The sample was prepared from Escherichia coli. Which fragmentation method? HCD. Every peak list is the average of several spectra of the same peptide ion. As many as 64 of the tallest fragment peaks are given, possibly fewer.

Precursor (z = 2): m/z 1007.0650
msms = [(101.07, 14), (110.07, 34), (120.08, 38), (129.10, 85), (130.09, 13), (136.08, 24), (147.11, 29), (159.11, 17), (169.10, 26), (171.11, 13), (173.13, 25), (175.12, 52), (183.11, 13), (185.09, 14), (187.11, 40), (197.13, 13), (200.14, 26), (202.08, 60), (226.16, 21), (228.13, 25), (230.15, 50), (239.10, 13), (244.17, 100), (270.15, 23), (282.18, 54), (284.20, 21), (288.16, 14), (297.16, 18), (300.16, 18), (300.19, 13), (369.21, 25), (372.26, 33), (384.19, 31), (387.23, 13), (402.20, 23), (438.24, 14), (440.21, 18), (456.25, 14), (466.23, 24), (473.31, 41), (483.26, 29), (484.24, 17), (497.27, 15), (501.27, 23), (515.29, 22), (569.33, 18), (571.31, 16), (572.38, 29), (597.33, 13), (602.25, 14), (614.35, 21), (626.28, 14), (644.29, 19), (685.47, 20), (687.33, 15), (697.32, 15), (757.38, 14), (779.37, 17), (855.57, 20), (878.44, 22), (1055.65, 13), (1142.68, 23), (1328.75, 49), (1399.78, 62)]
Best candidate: VSLSNIAGESAEGLLVTKPK
Chance of being right: 99%
Could also be: nothing close
Modifications: none | Calculated monoisotopic mass: 2012.1154 Da | Share of listed intensity explained: 66% | Cleavages seen: 15 of 19 | Source protein: Leu/Ile/Val-binding protein (livJ, P0AD96) | Organism: Escherichia coli
Fragment matches: y1-H2O at 129.10, y1-NH3 at 130.09, y1 at 147.11, a2 at 159.11, b2-H2O at 169.10, int. GL at 171.11, b2 at 187.11, int. NI-CO at 200.14, int. SN at 202.08, y2-H2O at 226.16, int. NI at 228.13, int. TK at 230.15, y2 at 244.17, int. SLS-H2O at 270.15, b3-H2O at 282.18, int. GLL at 284.20, int. SLS at 288.16, int. EGL at 300.16, b3 at 300.19, b4-H2O at 369.21, y3 at 372.26, b4 at 387.23, int. SLSN at 402.20, y4 at 473.31, b5-H2O at 483.26, b5-NH3 at 484.24, b5 at 501.27, y5 at 572.38, b6-NH3 at 597.33, b6 at 614.35, y6 at 685.47, y8 at 855.57, y10 at 1055.65, y11 at 1142.68, y13 at 1328.75, y14 at 1399.78